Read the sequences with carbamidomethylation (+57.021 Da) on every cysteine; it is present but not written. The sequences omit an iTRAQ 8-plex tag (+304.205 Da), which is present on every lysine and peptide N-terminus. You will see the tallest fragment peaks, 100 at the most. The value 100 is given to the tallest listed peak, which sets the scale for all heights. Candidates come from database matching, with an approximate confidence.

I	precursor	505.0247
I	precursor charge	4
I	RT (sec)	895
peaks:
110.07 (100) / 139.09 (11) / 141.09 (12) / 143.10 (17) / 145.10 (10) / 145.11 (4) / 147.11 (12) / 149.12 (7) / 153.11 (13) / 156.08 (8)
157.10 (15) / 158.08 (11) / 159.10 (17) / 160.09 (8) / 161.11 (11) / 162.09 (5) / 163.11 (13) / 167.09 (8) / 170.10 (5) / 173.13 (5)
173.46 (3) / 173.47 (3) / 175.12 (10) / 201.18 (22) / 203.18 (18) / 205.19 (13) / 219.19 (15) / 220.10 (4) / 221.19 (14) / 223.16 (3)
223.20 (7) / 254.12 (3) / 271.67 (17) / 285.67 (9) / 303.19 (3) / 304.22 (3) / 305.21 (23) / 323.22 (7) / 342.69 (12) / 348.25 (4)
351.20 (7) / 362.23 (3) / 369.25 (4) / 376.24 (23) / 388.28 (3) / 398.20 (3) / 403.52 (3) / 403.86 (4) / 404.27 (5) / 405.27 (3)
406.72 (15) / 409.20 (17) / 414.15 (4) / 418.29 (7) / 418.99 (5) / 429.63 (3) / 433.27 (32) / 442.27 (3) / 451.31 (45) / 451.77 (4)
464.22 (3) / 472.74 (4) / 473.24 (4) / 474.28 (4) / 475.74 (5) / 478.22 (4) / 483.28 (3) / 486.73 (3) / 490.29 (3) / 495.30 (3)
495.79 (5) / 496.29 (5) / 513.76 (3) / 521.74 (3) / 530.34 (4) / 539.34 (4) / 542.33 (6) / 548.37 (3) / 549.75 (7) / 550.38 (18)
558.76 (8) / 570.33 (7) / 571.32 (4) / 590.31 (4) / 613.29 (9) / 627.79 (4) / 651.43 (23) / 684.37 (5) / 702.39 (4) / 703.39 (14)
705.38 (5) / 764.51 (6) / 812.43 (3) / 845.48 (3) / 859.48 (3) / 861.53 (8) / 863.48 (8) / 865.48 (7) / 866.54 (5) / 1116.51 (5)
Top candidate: AGHNQCSGHLTVK [secure]
Mods: only the fixed ones; Calculated mass: 2016.0785 Da; Mass error: -4.3 ppm; Intensity explained: 40%; Backbone bonds with an ion: 11 of 12; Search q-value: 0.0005; From protein: Titin (A0A480SN35); Precursor neutral mass: 2016.070 Da; Residues the ladder does not order: S7-G8
Fragment assignments: 110.07: Imm-H | 285.67: b3^2 | 305.21: cleaved tag | 342.69: b4^2 | 348.25: a1 | 376.24: b1 | 398.20: b5-17^2 | 406.72: b5^2 | 433.27: b2 | 451.31: y1 | 478.22: b6-17^2 | 486.73: b6^2 | 542.33: a3 | 549.75: b8-18^2 | 550.38: y2 | 558.76: b8^2 | 570.33: b3 | 651.43: y3 | 684.37: b4 | 764.51: y4 | 812.43: b5 | 1116.51: b8

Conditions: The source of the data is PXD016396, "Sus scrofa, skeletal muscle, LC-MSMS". organism=Sus scrofa domesticus. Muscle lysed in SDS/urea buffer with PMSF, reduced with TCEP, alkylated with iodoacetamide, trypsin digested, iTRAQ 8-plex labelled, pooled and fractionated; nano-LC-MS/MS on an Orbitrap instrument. Sample details: run type: fraction series; strain: Duroc x Landrace x Large White crossbred; material: longissimus dorsi skeletal muscle; multiplexed diets: control (1.31% lysine), lysine deficiency (0.83% lysine), lysine rescue, pooled reference; fraction: 14. Protein digestion was performed with trypsin. Peptides were fragmented with HCD and the spectra were recorded on Orbitrap Fusion.